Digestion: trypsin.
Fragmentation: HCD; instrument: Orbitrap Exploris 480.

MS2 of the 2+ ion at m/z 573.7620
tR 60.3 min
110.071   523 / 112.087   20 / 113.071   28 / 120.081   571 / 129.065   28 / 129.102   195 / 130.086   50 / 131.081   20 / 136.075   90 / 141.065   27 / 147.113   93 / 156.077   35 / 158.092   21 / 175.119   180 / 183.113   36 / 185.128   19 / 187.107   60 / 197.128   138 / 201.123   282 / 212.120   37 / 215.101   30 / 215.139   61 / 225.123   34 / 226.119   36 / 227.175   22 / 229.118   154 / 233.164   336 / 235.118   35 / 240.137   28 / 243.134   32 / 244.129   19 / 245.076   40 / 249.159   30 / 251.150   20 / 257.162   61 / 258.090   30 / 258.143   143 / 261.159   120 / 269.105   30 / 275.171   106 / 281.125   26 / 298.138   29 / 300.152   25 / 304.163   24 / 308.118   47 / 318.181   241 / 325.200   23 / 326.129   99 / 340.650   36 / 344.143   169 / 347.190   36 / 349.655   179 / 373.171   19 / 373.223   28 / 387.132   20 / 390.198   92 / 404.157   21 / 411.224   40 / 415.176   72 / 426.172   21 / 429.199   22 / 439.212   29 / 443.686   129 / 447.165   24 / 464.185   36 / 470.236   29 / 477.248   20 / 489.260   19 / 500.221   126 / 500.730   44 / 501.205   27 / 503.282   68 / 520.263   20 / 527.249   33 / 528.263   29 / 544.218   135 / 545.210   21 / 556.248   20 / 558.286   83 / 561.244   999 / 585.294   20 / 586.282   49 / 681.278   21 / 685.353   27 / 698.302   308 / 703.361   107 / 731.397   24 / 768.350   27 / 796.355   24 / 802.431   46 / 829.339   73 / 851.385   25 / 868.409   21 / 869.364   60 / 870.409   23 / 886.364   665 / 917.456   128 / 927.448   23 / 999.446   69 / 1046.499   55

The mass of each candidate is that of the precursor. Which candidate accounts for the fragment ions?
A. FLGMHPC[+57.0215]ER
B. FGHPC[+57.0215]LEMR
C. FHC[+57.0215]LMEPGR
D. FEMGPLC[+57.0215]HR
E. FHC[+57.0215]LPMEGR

Answer: A

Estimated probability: 99%
Peak identities: 175.119 y1; 304.163 y2; 561.244 y4; 281.125 y4^2+; 698.302 y5; 349.655 y5^2+; 829.339 y6; 415.176 y6^2+; 886.364 y7; 443.686 y7^2+; 999.446 y8; 261.159 b2; 318.181 b3; 586.282 b5; 158.092 y1-NH3; 447.165 y3-NH3; 544.218 y4-NH3; 681.278 y5-NH3; 340.650 y5-H2O^2+; 233.164 a2; 558.286 a5; 235.118 internal HP; 258.090 internal PC[+57.0215]; 269.105 internal MH; 326.129 internal GMH; 387.132 internal PC[+57.0215]E; 439.212 internal LGMH; 110.071 imm H; 112.087 imm R-NH3; 120.081 imm F
Probably co-isolated: VEDVEALDQK, charge 2, m/z 573.29; its peaks: 147.113 y1; 229.118 b2; 275.171 y2; 344.143 b3; 390.198 y3; 503.282 y4; 703.361 y6; 802.431 y7; 917.456 y8; 1046.499 y9